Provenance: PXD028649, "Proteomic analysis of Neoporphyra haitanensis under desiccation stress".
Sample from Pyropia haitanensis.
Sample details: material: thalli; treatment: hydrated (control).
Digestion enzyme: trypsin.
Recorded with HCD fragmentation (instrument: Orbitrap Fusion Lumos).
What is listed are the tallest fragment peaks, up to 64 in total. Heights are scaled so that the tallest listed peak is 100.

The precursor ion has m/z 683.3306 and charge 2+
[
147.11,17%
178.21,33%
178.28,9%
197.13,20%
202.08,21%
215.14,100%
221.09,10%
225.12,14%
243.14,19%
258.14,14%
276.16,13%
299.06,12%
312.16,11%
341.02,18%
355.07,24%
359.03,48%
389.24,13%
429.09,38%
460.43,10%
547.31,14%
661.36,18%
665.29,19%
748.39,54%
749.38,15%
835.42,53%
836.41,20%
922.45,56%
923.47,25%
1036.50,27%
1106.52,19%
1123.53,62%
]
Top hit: ELSNSSSNSALEK 99%
Formula: C54H92N16O25
Share of listed intensity explained: 61%
Cleavages seen: 10 of 12
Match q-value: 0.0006
Measured neutral mass: 1364.647 Da
Order not fixed by the main ion series: E1-L2, S9-A10
Peak annotations: 215.14 (a2); 1123.53 (y11); 922.45 (y9); 748.39 (y7); 835.42 (y8); 1036.50 (y10); 202.08 (SN internal); 243.14 (b2); 661.36 (y6); 147.11 (y1); 547.31 (y5); 225.12 (b2-H2O); 258.14 (y2-H2O); 389.24 (y3); 276.16 (y2); 312.16 (b3-H2O)